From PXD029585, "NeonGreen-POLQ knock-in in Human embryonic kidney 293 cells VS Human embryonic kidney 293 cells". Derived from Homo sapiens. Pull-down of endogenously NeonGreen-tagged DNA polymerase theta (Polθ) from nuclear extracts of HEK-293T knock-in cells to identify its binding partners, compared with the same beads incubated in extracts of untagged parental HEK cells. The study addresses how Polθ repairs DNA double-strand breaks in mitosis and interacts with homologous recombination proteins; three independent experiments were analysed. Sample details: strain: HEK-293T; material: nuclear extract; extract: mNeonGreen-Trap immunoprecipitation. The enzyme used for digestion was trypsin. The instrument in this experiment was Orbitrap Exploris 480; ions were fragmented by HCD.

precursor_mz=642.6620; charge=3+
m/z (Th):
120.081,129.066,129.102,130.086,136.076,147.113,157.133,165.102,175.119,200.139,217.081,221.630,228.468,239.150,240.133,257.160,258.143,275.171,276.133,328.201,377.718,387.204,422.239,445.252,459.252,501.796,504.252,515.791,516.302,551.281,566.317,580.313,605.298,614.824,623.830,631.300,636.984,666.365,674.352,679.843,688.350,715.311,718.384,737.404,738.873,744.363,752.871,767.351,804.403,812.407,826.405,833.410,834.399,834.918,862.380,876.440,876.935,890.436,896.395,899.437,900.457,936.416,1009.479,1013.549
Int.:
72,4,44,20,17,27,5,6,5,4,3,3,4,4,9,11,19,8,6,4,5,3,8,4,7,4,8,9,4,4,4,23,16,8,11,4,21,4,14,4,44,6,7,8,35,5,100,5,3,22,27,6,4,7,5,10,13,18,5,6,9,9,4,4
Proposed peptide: RREQLAYLESEEFQK
Confidence: 99%
Not ruled out: nothing close
Mods: none; Calculated mass: 1924.9643 Da; Cleavages seen: 10 of 14; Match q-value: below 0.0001; Protein's organism: Homo sapiens; Observed mass: 1924.964 Da
Fragment assignments: y1 147.113, y2 275.171, y3 422.239, y4 551.281, y6 767.351, y7 896.395, y8 1009.479, b3++ 221.630, b6++ 377.718, b7++ 459.252, b8++ 515.791, b9++ 580.313, b10++ 623.830, b11++ 688.350, b12++ 752.871, b13++ 826.405, b14++ 890.436, y1-H2O 129.102, y1-NH3 130.086, y2-H2O 257.160, y2-NH3 258.143, y14-H2O++ 876.440, b5-NH3 666.365, b6-NH3 737.404, b8-NH3 1013.549, b10-H2O++ 614.824, b11-NH3++ 679.843, b12-NH3++ 744.363, precursor-NH3+++ 636.984, int. ES 217.081, int. FQ 276.133, imm(F) 120.081, imm(Y) 136.076, y14-H2O++ 13C 876.935
Apparently also in the isolation window: FSHQASGFQCDLTTNNR/3 at m/z 642.62, with y1 175.119, y4 504.252, y5 605.298, b7 715.311, y6 718.384, y7 833.410, b8 862.380, y8 936.416